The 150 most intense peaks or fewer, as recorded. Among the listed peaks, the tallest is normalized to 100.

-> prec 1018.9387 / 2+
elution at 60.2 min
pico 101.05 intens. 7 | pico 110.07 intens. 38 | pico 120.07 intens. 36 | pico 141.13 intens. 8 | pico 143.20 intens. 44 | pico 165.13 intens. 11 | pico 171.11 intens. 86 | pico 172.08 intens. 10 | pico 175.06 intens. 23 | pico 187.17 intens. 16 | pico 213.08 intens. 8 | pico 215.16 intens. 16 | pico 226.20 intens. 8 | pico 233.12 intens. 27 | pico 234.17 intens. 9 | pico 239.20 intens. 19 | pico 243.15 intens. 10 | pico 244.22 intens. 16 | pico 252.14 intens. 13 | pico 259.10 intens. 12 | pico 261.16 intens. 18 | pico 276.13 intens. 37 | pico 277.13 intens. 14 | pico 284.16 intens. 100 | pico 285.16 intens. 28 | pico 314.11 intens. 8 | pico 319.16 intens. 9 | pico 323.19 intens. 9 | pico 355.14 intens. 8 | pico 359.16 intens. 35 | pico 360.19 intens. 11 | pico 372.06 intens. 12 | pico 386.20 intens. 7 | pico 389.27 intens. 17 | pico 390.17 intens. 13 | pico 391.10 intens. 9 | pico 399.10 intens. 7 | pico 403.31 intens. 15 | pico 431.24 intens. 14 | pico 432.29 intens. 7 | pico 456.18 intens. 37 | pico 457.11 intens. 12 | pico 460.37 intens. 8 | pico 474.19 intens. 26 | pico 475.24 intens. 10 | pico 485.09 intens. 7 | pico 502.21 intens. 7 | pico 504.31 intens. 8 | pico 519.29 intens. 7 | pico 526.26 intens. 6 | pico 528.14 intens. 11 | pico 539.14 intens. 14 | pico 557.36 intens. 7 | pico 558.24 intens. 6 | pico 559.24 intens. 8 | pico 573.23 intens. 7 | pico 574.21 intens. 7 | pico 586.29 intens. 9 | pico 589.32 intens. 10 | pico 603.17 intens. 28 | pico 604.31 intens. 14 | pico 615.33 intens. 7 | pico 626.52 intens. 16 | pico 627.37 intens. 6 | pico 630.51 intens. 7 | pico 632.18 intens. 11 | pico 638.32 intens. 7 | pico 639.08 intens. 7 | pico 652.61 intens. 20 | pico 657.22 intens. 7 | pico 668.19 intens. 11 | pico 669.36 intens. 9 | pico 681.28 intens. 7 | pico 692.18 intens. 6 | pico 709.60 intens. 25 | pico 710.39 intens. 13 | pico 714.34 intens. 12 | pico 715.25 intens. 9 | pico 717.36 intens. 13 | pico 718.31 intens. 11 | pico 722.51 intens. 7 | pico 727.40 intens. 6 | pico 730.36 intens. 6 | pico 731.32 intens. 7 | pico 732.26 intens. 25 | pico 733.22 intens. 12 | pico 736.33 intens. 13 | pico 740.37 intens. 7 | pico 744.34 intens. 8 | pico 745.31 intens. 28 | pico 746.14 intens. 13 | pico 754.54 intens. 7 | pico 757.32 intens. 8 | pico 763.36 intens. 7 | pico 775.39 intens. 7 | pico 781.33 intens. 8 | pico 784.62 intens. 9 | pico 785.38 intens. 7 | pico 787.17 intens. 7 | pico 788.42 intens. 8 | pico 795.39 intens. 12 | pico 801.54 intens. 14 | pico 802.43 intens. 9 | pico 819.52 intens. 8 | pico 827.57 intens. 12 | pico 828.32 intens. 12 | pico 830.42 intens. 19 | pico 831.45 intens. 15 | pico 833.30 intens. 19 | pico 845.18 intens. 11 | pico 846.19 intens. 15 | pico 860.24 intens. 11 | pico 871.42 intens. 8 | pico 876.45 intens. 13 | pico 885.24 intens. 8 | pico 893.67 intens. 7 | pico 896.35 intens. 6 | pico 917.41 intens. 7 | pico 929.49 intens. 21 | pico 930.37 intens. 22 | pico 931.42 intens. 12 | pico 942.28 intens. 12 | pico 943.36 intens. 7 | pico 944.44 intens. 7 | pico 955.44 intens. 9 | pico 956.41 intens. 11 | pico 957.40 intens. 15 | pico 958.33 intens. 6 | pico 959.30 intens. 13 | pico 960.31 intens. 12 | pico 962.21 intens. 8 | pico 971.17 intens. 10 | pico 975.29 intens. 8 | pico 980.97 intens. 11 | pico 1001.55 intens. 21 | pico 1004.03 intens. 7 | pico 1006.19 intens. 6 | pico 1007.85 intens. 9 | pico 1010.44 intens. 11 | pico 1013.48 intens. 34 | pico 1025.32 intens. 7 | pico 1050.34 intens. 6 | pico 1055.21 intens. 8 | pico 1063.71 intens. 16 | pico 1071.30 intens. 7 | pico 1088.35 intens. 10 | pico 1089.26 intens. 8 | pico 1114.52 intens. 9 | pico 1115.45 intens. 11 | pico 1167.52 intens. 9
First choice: AVLFQNEM[Oxidation]ENLEM[Oxidation]HNEG - very strong
Molecular formula: C84H129N23O32S2
Calculated mass: 2035.8615 Da
Precursor mass error: +0.6 ppm
Intensity explained: 26%
Precursor neutral mass: 2035.863 Da
Order not shown by the fragments: A1-V2, N6-E7, N10-L11, N15-G17
Fragment annotation: 110.07: imm H | 120.07: imm F | 143.20: a2 | 171.11: b2 | 284.16: b3 | 319.16: y3 | 431.24: b4 | 456.18: y4 | 457.11: y4 13C | 559.24: b5 | 603.17: y5 | 604.31: y5 13C | 732.26: y6 | 733.22: y6 13C | 802.43: b7 | 828.32: y7-NH3 | 959.30: y8 | 1088.35: y9 | 1089.26: y9 13C

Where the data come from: The sample comes from Salmonella phage SPN3US. Sample conditions: material: cells; medium: M9CA medium with glucose. Proteolytic enzyme: trypsin. The experiment used Orbitrap Fusion Lumos as its mass spectrometer. Fragments were measured at unit resolution, so match them within 0.5 m/z.